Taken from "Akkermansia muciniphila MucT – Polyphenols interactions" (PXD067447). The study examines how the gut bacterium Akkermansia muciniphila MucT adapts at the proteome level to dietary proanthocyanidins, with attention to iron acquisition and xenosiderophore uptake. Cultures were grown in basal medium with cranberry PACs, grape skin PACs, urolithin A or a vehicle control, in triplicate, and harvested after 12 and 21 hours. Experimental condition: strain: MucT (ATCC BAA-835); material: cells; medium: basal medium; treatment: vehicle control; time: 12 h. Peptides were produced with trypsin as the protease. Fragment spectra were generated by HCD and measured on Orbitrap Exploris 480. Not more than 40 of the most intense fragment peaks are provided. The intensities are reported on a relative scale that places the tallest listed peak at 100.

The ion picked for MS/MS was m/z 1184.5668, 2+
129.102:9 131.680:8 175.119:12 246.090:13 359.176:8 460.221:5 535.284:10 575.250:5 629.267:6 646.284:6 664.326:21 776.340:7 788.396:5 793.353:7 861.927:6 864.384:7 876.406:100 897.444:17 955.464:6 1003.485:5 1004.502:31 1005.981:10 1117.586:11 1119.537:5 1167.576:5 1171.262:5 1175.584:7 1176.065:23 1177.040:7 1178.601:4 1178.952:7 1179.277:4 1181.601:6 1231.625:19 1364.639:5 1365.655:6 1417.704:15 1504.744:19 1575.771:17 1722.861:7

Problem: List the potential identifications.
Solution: MNLTDAFASWNLKPDESTTAR (confidence 99%)

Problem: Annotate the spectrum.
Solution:
175.119	y1
246.090	b2
359.176	b3
460.221	b4
535.284	y5
575.250	b5
629.267	b6-NH3
646.284	b6
664.326	y6
776.340	b7-NH3
788.396	y14^2
793.353	b7
861.927	y15^2
864.384	b8
876.406	y8
897.444	y16^2
1004.502	y9
1117.586	y10
1176.065	p-NH3^2
1231.625	y11
1364.639	b12
1417.704	y12
1504.744	y13
1575.771	y14
1722.861	y15

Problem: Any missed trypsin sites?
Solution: It has none.